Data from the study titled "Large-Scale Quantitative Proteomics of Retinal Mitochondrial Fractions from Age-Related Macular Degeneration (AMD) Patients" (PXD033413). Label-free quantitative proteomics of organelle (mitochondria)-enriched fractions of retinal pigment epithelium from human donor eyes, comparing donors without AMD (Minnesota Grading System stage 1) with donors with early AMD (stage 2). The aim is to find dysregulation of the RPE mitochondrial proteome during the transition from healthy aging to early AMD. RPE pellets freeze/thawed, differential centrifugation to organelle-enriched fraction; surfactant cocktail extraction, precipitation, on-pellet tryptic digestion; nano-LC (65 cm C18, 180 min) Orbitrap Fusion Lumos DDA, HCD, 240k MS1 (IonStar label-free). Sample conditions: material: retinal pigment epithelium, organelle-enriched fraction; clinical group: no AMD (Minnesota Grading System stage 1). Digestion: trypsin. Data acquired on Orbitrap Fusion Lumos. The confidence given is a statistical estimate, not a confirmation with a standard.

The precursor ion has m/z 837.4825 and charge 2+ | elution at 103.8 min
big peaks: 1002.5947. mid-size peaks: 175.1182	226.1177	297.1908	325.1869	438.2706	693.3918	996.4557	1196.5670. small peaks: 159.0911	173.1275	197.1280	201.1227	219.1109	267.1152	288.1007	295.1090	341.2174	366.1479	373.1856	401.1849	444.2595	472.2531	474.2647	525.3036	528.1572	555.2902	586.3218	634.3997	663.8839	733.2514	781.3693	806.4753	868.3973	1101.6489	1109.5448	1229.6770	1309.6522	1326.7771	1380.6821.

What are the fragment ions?
341.2174 is y3; 438.2706 is y4; 525.3036 is y5; 693.3918 is y7; 806.4753 is y8; 1002.5947 is y10; 1326.7771 is y14; 201.1227 is b2; 555.2902 is b6-H2O; 173.1275 is a2; 197.1280 is int(VP); 226.1177 is int(PGA); 325.1869 is int(PGAV); 373.1856 is int(FPGA)

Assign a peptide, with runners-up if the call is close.
  TVFPGAVPVLPASPPPK: 99%